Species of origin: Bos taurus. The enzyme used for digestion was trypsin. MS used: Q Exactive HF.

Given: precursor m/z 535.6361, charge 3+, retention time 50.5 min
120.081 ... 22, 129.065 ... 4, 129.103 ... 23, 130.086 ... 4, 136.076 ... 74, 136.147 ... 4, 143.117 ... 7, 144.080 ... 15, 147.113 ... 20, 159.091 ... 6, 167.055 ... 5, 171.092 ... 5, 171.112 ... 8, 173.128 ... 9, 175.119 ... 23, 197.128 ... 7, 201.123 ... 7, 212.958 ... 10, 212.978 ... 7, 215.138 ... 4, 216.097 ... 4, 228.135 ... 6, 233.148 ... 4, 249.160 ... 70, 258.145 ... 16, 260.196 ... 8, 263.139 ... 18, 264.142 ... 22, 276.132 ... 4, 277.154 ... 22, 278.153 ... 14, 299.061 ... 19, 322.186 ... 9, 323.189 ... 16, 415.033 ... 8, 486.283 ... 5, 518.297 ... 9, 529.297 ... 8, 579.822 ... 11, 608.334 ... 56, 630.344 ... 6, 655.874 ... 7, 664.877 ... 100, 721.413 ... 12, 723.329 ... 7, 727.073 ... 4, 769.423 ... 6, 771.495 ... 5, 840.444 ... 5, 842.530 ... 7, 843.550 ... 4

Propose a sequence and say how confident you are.
YLLGTSLARPC(pam)IAR (0.99)

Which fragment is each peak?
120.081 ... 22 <?>, 129.065 ... 4 <?>, 129.103 ... 23 <?>, 130.086 ... 4 <?>, 136.076 ... 74 <imm. Y>, 136.147 ... 4 <?>, 143.117 ... 7 <int LG-CO>, 144.080 ... 15 <?>, 147.113 ... 20 <?>, 159.091 ... 6 <?>, 167.055 ... 5 <?>, 171.092 ... 5 <?>, 171.112 ... 8 <int LG>, 173.128 ... 9 <int SL-CO>, 175.119 ... 23 <y1>, 197.128 ... 7 <?>, 201.123 ... 7 <int SL>, 212.958 ... 10 <?>, 212.978 ... 7 <?>, 215.138 ... 4 <?>, 216.097 ... 4 <?>, 228.135 ... 6 <?>, 233.148 ... 4 <?>, 249.160 ... 70 <a2>, 258.145 ... 16 <?>, 260.196 ... 8 <?>, 263.139 ... 18 <?>, 264.142 ... 22 <?>, 276.132 ... 4 <?>, 277.154 ... 22 <b2>, 278.153 ... 14 <?>, 299.061 ... 19 <?>, 322.186 ... 9 <?>, 323.189 ... 16 <?>, 415.033 ... 8 <?>, 486.283 ... 5 <?>, 518.297 ... 9 <?>, 529.297 ... 8 <y9++>, 579.822 ... 11 <y10++>, 608.334 ... 56 <y11++>, 630.344 ... 6 <y5>, 655.874 ... 7 <y12-H2O++>, 664.877 ... 100 <y12++>, 721.413 ... 12 <y13++>, 723.329 ... 7 <?>, 727.073 ... 4 <?>, 769.423 ... 6 <y6-NH3>, 771.495 ... 5 <?>, 840.444 ... 5 <y7-NH3>, 842.530 ... 7 <?>, 843.550 ... 4 <?>